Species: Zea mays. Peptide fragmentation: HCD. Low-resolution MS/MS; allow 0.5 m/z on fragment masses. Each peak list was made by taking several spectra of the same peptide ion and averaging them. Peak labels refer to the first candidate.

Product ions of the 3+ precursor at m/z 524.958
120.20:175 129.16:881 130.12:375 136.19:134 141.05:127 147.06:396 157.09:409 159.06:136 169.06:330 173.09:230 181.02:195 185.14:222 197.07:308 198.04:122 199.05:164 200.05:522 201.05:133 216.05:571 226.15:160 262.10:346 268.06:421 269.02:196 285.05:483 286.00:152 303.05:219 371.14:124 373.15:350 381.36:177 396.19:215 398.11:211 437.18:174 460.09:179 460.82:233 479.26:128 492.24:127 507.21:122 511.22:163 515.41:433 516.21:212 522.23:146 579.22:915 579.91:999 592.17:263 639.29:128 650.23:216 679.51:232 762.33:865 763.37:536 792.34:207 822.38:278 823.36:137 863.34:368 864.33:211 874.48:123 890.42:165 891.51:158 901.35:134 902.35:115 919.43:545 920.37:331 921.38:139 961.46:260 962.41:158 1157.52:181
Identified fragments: [(129.16, "y_1-H2O"), (147.06, "y_1"), (199.05, "b_2-NH3"), (216.05, "b_2"), (285.05, "b_3-H2O"), (303.05, "b_3"), (398.11, "b_4-H2O"), (479.26, "y_5"), (579.22, "y_12++"), (679.51, "y_14++"), (762.33, "y_8"), (763.37, "y_8 isotope"), (890.42, "y_9"), (961.46, "y_10"), (962.41, "y_10 isotope"), (1157.52, "y_12")]
Putative peptide: SQSIPVAKPSVSSASK, very high
PTMs: none | Molecular formula: C67H117N19O24 | Calculated mass: 1571.8519 Da | Intensity explained: 35% | Bonds covered: 8 of 15